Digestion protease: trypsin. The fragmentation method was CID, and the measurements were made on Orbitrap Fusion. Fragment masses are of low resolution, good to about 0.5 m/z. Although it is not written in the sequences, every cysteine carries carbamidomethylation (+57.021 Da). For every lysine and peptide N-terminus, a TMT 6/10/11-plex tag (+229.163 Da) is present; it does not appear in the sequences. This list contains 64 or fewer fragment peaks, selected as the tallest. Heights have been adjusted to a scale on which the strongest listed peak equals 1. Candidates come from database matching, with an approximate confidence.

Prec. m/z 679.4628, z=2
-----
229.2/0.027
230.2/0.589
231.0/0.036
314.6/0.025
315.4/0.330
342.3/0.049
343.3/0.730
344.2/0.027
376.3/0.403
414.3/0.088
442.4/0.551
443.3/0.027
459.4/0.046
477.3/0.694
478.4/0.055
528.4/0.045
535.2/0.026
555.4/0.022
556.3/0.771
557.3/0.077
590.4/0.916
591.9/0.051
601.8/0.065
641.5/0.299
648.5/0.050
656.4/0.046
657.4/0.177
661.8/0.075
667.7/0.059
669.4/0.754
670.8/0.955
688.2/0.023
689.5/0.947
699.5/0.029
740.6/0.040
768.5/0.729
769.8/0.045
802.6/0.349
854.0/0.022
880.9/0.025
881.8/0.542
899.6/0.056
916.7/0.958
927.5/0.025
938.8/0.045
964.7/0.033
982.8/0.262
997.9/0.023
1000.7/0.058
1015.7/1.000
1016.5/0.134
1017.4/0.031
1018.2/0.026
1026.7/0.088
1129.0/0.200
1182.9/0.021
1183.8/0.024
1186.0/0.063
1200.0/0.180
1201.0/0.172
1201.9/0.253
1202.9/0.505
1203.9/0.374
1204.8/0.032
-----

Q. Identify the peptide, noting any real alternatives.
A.
1) IVNIVLTK (prob. 0.99)

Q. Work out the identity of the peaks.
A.
a1: 315.4
b1: 343.3
y1: 376.3
a2: 414.3
b2: 442.4
b2 isotope: 443.3
y2-18: 459.4
y2: 477.3
y2 isotope: 478.4
a3: 528.4
b3: 556.3
b3 isotope: 557.3
y3: 590.4
a4: 641.5
b4: 669.4
prec-18^2: 670.8
y4: 689.5
a5: 740.6
b5: 768.5
y5: 802.6
b6: 881.8
y6-17: 899.6
y6: 916.7
b7-18: 964.7
b7: 982.8
y7: 1015.7